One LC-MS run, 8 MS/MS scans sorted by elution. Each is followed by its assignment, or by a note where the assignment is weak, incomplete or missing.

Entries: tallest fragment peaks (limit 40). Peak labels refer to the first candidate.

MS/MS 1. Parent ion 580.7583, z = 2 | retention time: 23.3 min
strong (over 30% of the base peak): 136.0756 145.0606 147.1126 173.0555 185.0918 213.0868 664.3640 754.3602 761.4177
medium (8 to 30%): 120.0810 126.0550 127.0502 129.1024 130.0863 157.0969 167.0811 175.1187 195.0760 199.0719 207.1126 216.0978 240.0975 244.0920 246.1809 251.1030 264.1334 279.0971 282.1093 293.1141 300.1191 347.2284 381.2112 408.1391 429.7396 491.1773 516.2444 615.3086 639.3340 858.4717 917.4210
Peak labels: 147.1126 = y1 | 246.1809 = y2 | 347.2284 = y3 | 639.3340 = y5 | 754.3602 = y6 | 917.4210 = y7 | 173.0555 = b2 | 244.0920 = b3 | 129.1024 = y1-H2O | 130.0863 = y1-NH3 | 145.0606 = a2 | 216.0978 = a3 | 251.1030 = internal YD-CO | 279.0971 = internal YD | 293.1141 = internal YE | 408.1391 = internal DYE | 136.0756 = immonium Y
Plausible peptides: {"DGAYDYETVK": "near certain"}
Error: -1.1 ppm | Bonds covered: 7 of 9 | Order taken from the database: D1-G2, Y6-E7

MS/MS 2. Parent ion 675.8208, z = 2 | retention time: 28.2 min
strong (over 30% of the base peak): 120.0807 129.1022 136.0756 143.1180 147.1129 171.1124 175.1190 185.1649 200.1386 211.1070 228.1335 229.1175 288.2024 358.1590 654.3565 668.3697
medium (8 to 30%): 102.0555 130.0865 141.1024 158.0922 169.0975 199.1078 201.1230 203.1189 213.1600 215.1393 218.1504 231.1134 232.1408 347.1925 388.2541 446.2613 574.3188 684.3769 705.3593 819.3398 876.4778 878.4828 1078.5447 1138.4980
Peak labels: 147.1129 = y1 | 218.1504 = y2 | 388.2541 = y4 | 574.3188 = y6 | 705.3593 = y7 | 1138.4980 = y11 | 213.1600 = b2 | 129.1022 = y1-H2O | 130.0865 = y1-NH3 | 200.1386 = y2-H2O | 201.1230 = y2-NH3 | 185.1649 = a2 | 102.0555 = immonium E
Plausible peptides: {"LVGC(cam)SEMGEAVAK": "near certain"}
Error: -3.6 ppm | Bonds covered: 6 of 12 | Order taken from the database: L1-V2, G3-E6, G8-E9, A10-V11

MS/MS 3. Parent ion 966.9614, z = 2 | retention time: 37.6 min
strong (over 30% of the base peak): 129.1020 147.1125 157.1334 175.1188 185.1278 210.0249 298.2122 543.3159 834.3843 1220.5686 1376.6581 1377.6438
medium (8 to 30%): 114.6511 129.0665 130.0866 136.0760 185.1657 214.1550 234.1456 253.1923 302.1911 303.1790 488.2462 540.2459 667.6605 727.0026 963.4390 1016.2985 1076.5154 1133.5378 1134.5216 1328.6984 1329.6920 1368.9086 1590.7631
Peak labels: 175.1188 = y1 | 303.1790 = y2 | 834.3843 = y7 | 963.4390 = y8 | 1076.5154 = y9 | 1133.5378 = y10 | 1220.5686 = y11 | 1376.6581 = y13 | 540.2459 = b7-NH3
Plausible peptides: {"ASNAGGVGVSGLEMSQNAQR": "very likely"}
Error: -1.9 ppm | Bonds covered: 8 of 19 | Order taken from the database: A1-V7, G8-V9, M14-A18

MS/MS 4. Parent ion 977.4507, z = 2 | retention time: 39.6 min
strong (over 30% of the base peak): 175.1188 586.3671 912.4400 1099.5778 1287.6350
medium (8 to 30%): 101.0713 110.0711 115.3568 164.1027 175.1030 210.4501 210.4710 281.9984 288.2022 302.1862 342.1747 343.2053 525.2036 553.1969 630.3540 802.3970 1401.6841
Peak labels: 175.1188 = y1 | 288.2022 = y2 | 630.3540 = y5 | 802.3970 = y7 | 1099.5778 = y10 | 1287.6350 = y12 | 1401.6841 = y13 | 553.1969 = b5 | 525.2036 = a5 | 110.0711 = immonium H
Plausible peptides: {"NADDHNSTPSIGDVNELR": "very likely"}
Error: +2.3 ppm | Bonds covered: 7 of 17 | Order taken from the database: N1-H5, S7-T8, P9-I11, G12-D13, V14-E16

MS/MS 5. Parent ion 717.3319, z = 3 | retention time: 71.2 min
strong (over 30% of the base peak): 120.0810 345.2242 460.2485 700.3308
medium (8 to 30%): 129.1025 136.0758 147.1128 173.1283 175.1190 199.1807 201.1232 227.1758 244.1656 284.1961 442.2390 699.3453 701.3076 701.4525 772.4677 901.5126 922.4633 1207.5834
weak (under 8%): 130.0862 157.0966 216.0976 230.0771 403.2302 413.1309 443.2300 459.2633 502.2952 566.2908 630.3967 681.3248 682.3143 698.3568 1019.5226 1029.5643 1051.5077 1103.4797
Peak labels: 147.1128 = y1 | 566.2908 = y5 | 681.3248 = y6 | 201.1232 = b2 | 129.1025 = y1-H2O | 130.0862 = y1-NH3 | 173.1283 = a2 | 120.0810 = immonium F | 136.0758 = immonium Y
Plausible peptides: {"LSLQSDFEKYEEDGNTFK": "toss-up"}

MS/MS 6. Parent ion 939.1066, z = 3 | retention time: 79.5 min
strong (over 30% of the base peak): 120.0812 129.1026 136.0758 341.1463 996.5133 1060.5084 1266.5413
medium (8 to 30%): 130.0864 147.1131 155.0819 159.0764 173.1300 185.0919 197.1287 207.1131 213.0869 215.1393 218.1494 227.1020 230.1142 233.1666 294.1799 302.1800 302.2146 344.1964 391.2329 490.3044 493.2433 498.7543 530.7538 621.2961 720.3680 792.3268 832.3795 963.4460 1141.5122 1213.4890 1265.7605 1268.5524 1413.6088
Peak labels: 147.1131 = y1 | 218.1494 = y2 | 493.2433 = y4 | 621.2961 = y5 | 720.3680 = y6 | 963.4460 = y8 | 1060.5084 = y9 | 530.7538 = y9++ | 792.3268 = b7 | 1266.5413 = b11 | 1413.6088 = b12 | 129.1026 = y1-H2O | 130.0864 = y1-NH3 | 996.5133 = y9-CH4SO | 498.7543 = y9-CH4SO++ | 207.1131 = a2 | 159.0764 = internal GT | 185.0919 = internal PD-CO | 197.1287 = internal LT-H2O | 213.0869 = internal PD | 215.1393 = internal LT | 230.1142 = internal TGA | 341.1463 = internal PDQ | 120.0812 = immonium F | 136.0758 = immonium Y
Plausible peptides: {"AYGTDFHPDYVFLTGAPDQVQQM(ox)AK": "very likely"}
Error: +0.7 ppm | Bonds covered: 10 of 24 | Order taken from the database: A1-H7, P8-V11, L13-A16, D18-Q19, Q22-M23

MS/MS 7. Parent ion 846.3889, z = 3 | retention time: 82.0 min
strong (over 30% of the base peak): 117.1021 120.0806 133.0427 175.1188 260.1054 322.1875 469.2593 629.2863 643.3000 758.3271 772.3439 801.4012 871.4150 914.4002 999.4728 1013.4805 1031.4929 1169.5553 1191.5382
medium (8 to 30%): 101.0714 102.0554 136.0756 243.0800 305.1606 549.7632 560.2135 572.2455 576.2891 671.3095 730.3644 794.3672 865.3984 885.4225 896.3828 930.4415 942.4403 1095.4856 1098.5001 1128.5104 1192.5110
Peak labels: 175.1188 = y1 | 576.2891 = y4 | 794.3672 = y6 | 865.3984 = y7 | 1095.4856 = y9 | 572.2455 = b5 | 671.3095 = b6 | 914.4002 = b9 | 1098.5001 = b11 | 549.7632 = b11++ | 1169.5553 = b12 | 730.3644 = y6-CH4SO | 801.4012 = y7-CH4SO | 930.4415 = y8-CH4SO | 1031.4929 = y9-CH4SO | 896.3828 = b9-H2O | 102.0554 = a1 | 101.0714 = immonium Q | 120.0806 = immonium F | 133.0427 = immonium C(cam)
Plausible peptides: {"ETHGFVGADIAALC(cam)TEAAM(ox)QC(cam)IR": "very likely"}
Error: -2.4 ppm | Bonds covered: 10 of 22 | Order taken from the database: E1-F5, G7-D9, I10-A11, L13-C14, T15-E16, A18-M19, Q20-I22

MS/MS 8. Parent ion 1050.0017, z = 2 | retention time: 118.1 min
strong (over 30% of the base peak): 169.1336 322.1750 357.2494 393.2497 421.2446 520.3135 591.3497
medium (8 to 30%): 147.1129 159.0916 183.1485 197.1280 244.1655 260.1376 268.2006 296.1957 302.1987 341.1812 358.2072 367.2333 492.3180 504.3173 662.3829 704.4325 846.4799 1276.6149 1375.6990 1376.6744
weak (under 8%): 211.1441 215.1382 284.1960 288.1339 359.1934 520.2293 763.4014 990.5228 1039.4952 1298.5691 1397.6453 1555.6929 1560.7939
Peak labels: 147.1129 = y1 | 244.1655 = y2 | 358.2072 = y3 | 763.4014 = y6 | 1039.4952 = y8 | 359.1934 = b4 | 341.1812 = b4-H2O | 159.0916 = immonium W
Plausible peptides: {"SGITWGEDTLFEYLENPK": "very likely"}
Error: -0.3 ppm | Bonds covered: 6 of 17 | Order taken from the database: S1-T4, W5-L10, F11-E12, Y13-E15

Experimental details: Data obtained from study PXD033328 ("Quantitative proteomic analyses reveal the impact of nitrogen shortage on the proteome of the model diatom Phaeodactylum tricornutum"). organism=Phaeodactylum tricornutum. Sample details: strain: Pt1 CCMP2561; material: cells; time: 7 days. The protease here was trypsin. These are HCD spectra acquired on Q Exactive HF.